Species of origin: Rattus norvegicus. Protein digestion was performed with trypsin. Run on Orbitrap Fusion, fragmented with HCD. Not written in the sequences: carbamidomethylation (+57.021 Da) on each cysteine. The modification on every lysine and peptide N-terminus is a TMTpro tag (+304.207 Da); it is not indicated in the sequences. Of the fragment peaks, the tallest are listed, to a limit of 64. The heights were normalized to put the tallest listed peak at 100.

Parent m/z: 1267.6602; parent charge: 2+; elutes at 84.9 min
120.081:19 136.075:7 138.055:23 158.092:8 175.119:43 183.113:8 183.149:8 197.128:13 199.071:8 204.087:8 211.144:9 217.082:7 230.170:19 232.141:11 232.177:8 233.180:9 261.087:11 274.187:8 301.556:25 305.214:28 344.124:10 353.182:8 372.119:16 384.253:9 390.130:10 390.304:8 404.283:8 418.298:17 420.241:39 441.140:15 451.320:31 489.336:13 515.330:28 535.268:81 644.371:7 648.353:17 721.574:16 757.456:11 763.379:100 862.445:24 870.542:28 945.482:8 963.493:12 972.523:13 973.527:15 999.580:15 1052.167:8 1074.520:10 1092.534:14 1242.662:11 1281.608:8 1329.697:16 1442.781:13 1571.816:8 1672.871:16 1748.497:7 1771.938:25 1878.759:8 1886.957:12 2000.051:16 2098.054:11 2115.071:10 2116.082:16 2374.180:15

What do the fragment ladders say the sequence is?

Precursor neutral mass is 2533.306 Da (m/z 1267.6602, charge state 2+).

y series, reading in from the C-terminus, initial value water plus a proton (19.018):
y1 175.119: +156.101 = R
y2 274.187: +99.068 = V
y4 515.330: +241.143 = a gap, perhaps L/I + Q
y5 644.371: +129.041 = E
y6 757.456: +113.085 = L/I
y7 870.542: +113.086 = L/I
y8 999.580: +129.038 = E
y10 1242.662: +243.082 = a gap, perhaps D + Q, or E + N, or G + W
y11 1329.697: +87.035 = S
y12 1442.781: +113.084 = L/I
y13 1571.816: +129.035 = E
y14 1672.871: +101.055 = T
y15 1771.938: +99.067 = V
y16 1886.957: +115.019 = D
y17 2000.051: +113.094 = L/I
y18 2115.071: +115.020 = D
Delta mass, final y ion to intact peptide (MH+): 419.24 = D with the terminal +304.21

Here is the b series, read from the N-terminus and starting from a proton (1.007):
b1 420.241: +419.234 = D with the terminal +304.21
b2 535.268: +115.027 = D
b3 648.353: +113.085 = L/I
b4 763.379: +115.026 = D
b5 862.445: +99.066 = V
b6 963.493: +101.048 = T
b7 1092.534: +129.041 = E

Reading, N- to C-terminus: DDLDVTELS[243.082 Da]ELLE[241.143 Da]VR (unresolved stretches are given as masses). L is written for L/I.

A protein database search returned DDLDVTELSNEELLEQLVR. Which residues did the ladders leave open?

243.082: NE, 243.086 by calculation
241.143: QL, 241.143 by calculation
Whole peptide: calculated 2533.308 Da, measured 2533.306.

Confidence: confident
Peaks accounted for: 158.092: y1-NH3+; 175.119: y1+; 274.187: y2+; 305.214: tag ion; 420.241: b1+; 515.330: y4+; 535.268: b2+; 644.371: y5+; 648.353: b3+; 757.456: y6+; 763.379: b4+; 862.445: b5+; 870.542: y7+; 945.482: b6-H2O+; 963.493: b6+; 999.580: y8+; 1074.520: b7-H2O+; 1092.534: b7+; 1242.662: y10+; 1329.697: y11+; 1442.781: y12+; 1571.816: y13+; 1672.871: y14+; 1771.938: y15+; 1886.957: y16+; 2000.051: y17+; 2098.054: y18-NH3+; 2115.071: y18+; 2116.082: y18+ M+1